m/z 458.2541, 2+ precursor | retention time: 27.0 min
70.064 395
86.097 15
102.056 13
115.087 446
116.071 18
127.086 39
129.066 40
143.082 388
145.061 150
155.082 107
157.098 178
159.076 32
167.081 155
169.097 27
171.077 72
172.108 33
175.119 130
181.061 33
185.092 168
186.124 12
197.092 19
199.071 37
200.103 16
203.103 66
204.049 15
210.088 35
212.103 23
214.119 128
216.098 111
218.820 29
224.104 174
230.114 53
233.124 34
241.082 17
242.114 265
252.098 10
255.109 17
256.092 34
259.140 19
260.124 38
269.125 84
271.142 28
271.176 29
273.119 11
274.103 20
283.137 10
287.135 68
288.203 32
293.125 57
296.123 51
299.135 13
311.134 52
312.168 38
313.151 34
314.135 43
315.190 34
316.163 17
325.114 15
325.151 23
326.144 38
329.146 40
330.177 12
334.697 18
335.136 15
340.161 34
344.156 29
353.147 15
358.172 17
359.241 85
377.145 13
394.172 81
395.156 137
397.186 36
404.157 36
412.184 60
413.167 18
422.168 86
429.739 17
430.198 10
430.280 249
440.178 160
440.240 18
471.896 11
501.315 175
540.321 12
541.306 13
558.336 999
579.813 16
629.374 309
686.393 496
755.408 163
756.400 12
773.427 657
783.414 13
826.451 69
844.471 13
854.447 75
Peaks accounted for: [(86.097, "immonium L/I"), (115.087, "a2"), (129.066, "int GA"), (143.082, "b2"), (145.061, "int SG"), (159.076, "int AS"), (175.119, "y1"), (200.103, "int AGA"), (212.103, "b3-18"), (214.119, "int AAA"), (216.098, "int ASG"), (230.114, "b3"), (259.140, "a4"), (269.125, "b4-18"), (271.142, "int AGAA"), (271.176, "y2-17"), (273.119, "int SGAG"), (287.135, "b4"), (288.203, "y2"), (315.190, "y7^2+"), (330.177, "a5"), (340.161, "b5-18"), (358.172, "b5"), (359.241, "y3"), (397.186, "b6-18"), (430.280, "y4"), (501.315, "y5"), (541.306, "y6-17"), (558.336, "y6"), (629.374, "y7"), (686.393, "y8"), (756.400, "y9-17"), (773.427, "y9"), (826.451, "y10-18"), (844.471, "y10")]
Sequence: AASGAGAAALR, firm
PTMs: none | Molecular formula: C37H66N14O13 | Precursor error: +0.3 ppm | Intensity explained: 59% | Bond coverage: 10 of 10 | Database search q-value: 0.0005 | From protein: Zinc finger protein 697 (ZNF697, Q5TEC3) | Precursor neutral mass: 914.494 Da | Order not fixed by the main ion series: none

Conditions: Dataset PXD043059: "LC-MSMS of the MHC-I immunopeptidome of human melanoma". Organism: Homo sapiens. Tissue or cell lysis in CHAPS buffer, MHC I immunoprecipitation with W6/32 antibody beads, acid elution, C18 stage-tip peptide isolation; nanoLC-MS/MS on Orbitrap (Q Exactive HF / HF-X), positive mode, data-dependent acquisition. Recorded for this sample: extract: MHC class I immunoprecipitated peptides. Undigested sample; no protease applied.